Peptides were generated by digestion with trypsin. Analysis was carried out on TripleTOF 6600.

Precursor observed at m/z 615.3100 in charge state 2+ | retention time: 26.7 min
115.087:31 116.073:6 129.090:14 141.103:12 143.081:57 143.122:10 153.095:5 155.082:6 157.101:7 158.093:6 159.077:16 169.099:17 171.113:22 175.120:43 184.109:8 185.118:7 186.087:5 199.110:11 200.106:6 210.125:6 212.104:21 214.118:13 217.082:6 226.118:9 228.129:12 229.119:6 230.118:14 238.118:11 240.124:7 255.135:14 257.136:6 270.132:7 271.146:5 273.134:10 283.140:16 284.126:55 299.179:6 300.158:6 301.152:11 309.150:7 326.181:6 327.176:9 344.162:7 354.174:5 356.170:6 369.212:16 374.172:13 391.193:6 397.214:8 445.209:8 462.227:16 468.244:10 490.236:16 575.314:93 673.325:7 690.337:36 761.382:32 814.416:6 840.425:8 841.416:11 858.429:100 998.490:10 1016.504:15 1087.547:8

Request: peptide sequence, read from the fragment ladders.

The neutral mass of the precursor (m/z 615.3100, 2+) is 1228.605 Da.

y series, C-terminal end first, starting from the mass of water plus a proton (19.018):
y1 175.120: +156.102 = R
y3 391.193: +216.073 = a gap that may be D + T, or E + S (this step gives no order)
y4 462.227: +71.034 = A
y5 575.314: +113.087 = L/I
y6 690.337: +115.023 = D
y7 761.382: +71.045 = A
y8 858.429: +97.047 = P
y10 1016.504: +158.075 = a gap that may be A + S, or G + T (this step gives no order)
y11 1087.547: +71.043 = A
From the end of the y ladder to the whole peptide (MH+): 142.07 = possibly A + A

The b ions, taken from the N-terminus, build up from a proton (1.007):
b2 143.081: +142.074 = possibly A + A
b3 214.118: +71.037 = A

So far the sequence reads [142.074]A[158.075]PADLA[216.073]R, with masses in place of the unread parts. Read L as L or I.

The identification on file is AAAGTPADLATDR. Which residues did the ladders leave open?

The gap of 142.074 is AA, calculated 142.074.
The gap of 158.075 is GT, calculated 158.069.
The gap of 216.073 is TD, calculated 216.075.
Peptide mass: 1228.605 Da (calculated).

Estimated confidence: almost certain, 99%
Peak annotations: 115.09 -> a2+ | 141.10 -> int PA-CO | 143.08 -> b2+ | 158.09 -> y1-NH3+ | 159.08 -> int GT | 169.10 -> int PA | 175.12 -> y1+ | 214.12 -> b3+ | 217.08 -> int TD | 229.12 -> int DL | 284.13 -> int PAD | 301.15 -> int AAGT | 354.17 -> b5-H2O+ | 374.17 -> y3-NH3+ | 391.19 -> y3+ | 445.21 -> y4-NH3+ | 462.23 -> y4+ | 468.24 -> int PADLA | 575.31 -> y5+ | 673.33 -> y6-NH3+ | 690.34 -> y6+ | 761.38 -> y7+ | 840.43 -> y8-H2O+ | 841.42 -> y8-NH3+ | 858.43 -> y8+ | 998.49 -> y10-H2O+ | 1016.50 -> y10+ | 1087.55 -> y11+